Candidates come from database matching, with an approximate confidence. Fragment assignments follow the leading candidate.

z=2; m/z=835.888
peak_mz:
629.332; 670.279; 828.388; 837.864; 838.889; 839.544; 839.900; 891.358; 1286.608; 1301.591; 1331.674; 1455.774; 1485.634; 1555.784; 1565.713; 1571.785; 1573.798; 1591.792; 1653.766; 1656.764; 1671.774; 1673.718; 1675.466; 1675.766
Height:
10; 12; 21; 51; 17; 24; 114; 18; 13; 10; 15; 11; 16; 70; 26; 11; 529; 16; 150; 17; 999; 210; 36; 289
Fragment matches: no assignments
Ranking: {"EIQSITDESRGS[Phospho]IR": "15%", "EIQSITDES[Phospho]RGSIR": "15%", "EIQS[Phospho]ITDESRGSIR": "10%"}
Localization is not certain.

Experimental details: The sample analysed here came from Mus musculus. Recorded for this sample: extract: BONCAT-labelled protein enrichment (DBCO beads). Digestion enzyme: trypsin. The data come from timsTOF Pro.